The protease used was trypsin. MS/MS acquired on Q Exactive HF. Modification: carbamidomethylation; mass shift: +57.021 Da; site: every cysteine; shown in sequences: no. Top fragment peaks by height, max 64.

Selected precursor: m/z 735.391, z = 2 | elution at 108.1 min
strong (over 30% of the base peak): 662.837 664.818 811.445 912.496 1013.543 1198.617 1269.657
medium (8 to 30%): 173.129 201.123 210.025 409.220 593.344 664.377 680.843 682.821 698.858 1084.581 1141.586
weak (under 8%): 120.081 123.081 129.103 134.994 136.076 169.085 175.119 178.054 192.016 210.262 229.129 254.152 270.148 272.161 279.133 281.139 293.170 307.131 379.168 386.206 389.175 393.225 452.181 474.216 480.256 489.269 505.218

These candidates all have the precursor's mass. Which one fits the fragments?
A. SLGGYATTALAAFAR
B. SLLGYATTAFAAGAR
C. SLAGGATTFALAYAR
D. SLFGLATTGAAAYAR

Option C.

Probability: 99%
Peak labels: 120.081 (Imm-F), 136.076 (Imm-Y), 173.129 (a2), 175.119 (y1), 201.123 (b2), 229.129 (y2-NH3), 254.152 (b3-H2O), 272.161 (b3), 386.206 (b5), 409.220 (y3), 480.256 (y4), 593.344 (y5), 664.377 (y6), 811.445 (y7), 912.496 (y8), 1013.543 (y9), 1084.581 (y10), 1198.617 (y12), 1269.657 (y13)